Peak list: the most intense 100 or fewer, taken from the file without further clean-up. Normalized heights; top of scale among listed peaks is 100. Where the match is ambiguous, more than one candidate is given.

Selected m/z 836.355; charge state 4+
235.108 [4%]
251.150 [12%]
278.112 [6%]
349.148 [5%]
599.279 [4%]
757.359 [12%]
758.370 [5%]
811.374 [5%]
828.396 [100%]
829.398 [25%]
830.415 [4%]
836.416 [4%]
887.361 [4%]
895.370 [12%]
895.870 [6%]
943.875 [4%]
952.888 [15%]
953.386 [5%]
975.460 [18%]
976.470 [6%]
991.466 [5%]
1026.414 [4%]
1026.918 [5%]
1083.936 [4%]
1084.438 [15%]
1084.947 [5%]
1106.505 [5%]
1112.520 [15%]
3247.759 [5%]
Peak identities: y8+ = 975.460, y9+ = 1112.520, y15++ = 895.370, y16++ = 952.888, y17++ = 1026.414, y18++ = 1083.936, b2+ = 251.150, b7+ = 757.359, b8+ = 828.396, b9+ = 991.466, y16-H2O++ = 943.875, b8-NH3+ = 811.374, int(YA) = 235.108, int(YN) = 278.112, int(YAN) = 349.148, b7+ iso1 = 758.370, b8+ iso1 = 829.398, y15++ iso1 = 895.870, y16++ iso1 = 953.386, y8+ iso1 = 976.470, y17++ iso1 = 1026.918
Potential peptides:
* LHYANTGAYNADFDGDEMNMHFPQNENAR: 90%
Chemical formula: C142H200N42O49S2 | Theoretical neutral mass: 3341.3891 Da | Intensity explained: 86% | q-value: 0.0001 | Source protein: DNA-directed RNA polymerase I subunit RPA190 (RPA190, P10964) | Order not fixed by the main ion series: L1-H2, Y3-G7, N10-A11, G15-M20, F22-R29

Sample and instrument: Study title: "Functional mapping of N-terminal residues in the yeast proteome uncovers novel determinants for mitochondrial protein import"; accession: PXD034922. The sample comes from Saccharomyces cerevisiae. Proteolysis: trypsin. Fragmentation by HCD; spectra measured on Q Exactive.